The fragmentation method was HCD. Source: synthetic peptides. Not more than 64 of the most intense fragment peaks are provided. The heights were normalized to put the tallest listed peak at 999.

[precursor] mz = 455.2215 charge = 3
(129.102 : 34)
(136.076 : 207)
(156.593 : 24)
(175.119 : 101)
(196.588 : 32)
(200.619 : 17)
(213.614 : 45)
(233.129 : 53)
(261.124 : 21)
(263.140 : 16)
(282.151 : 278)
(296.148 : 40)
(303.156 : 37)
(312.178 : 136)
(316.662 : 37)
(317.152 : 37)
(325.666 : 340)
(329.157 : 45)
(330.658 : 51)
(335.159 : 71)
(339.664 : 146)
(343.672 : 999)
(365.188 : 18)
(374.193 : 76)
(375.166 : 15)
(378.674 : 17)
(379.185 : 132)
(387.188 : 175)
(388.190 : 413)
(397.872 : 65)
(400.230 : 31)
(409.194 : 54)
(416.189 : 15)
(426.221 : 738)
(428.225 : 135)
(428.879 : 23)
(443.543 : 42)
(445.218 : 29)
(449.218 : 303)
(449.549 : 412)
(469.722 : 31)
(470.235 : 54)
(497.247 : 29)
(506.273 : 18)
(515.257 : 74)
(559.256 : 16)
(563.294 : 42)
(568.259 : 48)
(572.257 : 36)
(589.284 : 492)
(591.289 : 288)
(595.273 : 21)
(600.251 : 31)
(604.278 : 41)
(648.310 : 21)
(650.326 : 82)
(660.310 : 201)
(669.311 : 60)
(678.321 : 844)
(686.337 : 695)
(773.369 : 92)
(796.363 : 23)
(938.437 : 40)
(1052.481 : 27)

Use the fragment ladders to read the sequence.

Neutral precursor mass: 1362.643 Da, from m/z 455.2215 at charge 3+.

For the y series, read from the C-terminus and start from water plus a proton (19.018):
y1 175.119: +156.101 = R
y2 312.178: +137.059 = H
y3 426.221: +114.043 = N
y4 589.284: +163.063 = Y
y5 686.337: +97.053 = P
y6 773.369: +87.032 = S
Gap between the last y ion and the whole peptide (MH+): 590.28 = a gap that this step does not resolve

In the b series, reading runs from the N-terminus and begins at a proton (1.007):
b? 329.157: +328.150 = a gap that this step does not resolve
b? 428.225: +99.068 = V
b? 591.289: +163.064 = Y
b? 678.321: +87.032 = S
b? 938.437: +260.116 = possibly L/I + M(+15.99), or P + Y (order not shown)
b? 1052.481: +114.044 = N
Interval from the last b ion to the full peptide (MH+ less H2O): 293.16 = possibly H + R (order not shown)

Reading, N- to C-terminus: <gap 328.150>VYSPYNHR (unresolved stretches are given as masses).

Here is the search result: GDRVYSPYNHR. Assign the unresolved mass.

The gap of 328.150 is GDR, calculated 328.150.
Total: 1362.643 Da calculated, 1362.643 Da from the precursor.

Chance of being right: 0.99
Peak annotations:
ion	m/z
Y immonium	136.08
y2²⁺	156.59
y1	175.12
y3²⁺	213.61
PY-CO internal	233.13
PY internal	261.12
VY internal	263.14
b5²⁺	296.15
y2	312.18
b3	329.16
b6-H2O²⁺	330.66
y5-NH3²⁺	335.16
b6²⁺	339.66
y5²⁺	343.67
PYN internal	375.17
y6-NH3²⁺	378.67
b7-H2O²⁺	379.19
y6²⁺	387.19
b7²⁺	388.19
y9³⁺	397.87
a4	400.23
y3-NH3	409.19
y3	426.22
b4	428.23
precursor-H2O³⁺	449.22
precursor-NH3³⁺	449.55
b8²⁺	469.72
RVYS internal	506.27
a5	563.29
y4-NH3	572.26
y4	589.28
b5	591.29
b10²⁺	595.27
a6	650.33
b6-H2O	660.31
y5-NH3	669.31
b6	678.32
y5	686.34
y6	773.37
b8	938.44
b9	1052.48